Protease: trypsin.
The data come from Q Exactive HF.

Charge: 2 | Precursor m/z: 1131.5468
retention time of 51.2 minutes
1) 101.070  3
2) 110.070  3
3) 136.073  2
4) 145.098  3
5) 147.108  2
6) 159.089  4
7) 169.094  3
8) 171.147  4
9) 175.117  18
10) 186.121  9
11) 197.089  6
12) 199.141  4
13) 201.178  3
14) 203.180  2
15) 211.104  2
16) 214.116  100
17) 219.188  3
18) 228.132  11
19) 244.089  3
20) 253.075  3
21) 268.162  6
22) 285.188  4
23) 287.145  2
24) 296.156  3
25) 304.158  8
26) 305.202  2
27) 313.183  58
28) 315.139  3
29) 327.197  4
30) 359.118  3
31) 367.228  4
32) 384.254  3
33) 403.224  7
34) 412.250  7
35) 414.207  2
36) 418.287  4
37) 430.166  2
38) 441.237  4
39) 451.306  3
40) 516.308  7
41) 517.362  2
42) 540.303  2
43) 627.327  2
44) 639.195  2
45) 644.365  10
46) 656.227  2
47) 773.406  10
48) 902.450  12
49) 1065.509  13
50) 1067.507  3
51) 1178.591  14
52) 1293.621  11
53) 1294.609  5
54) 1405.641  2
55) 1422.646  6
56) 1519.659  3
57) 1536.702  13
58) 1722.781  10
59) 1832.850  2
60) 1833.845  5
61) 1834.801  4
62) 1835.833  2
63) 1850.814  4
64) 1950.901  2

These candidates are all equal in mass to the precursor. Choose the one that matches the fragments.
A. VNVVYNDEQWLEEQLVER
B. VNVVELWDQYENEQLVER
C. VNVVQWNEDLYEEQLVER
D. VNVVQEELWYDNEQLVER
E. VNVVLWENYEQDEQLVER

C, that is, VNVVQWNEDLYEEQLVER.

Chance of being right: 0.99
Assignments: 175.117 y1 +R, 304.158 y2 +E, 403.224 y3 +V, 516.308 y4 +L, 644.365 y5 +Q, 773.406 y6 +E, 902.450 y7 +E, 1065.509 y8 +Y, 1178.591 y9 +L, 1293.621 y10 +D, 1422.646 y11 +E, 1536.702 y12 +N, 1722.781 y13 +W, 214.116 b2 +VN, 313.183 b3 +V, 412.250 b4 +V, 540.303 b5 +Q, 1405.641 y11-NH3, 1519.659 y12-NH3, 197.089 b2-NH3, 296.156 b3-NH3, 186.121 a2, 285.188 a3, 384.254 a4, 171.147 internal-VV-CO, 199.141 internal-VV, 228.132 internal-VQ, 244.089 internal-NE, 287.145 internal-QW-CO, 315.139 internal-QW, 327.197 internal-VVQ, 359.118 internal-NED, 414.207 internal-VQW, 430.166 internal-WNE, 101.070 Q immonium, 136.073 Y immonium, 159.089 W immonium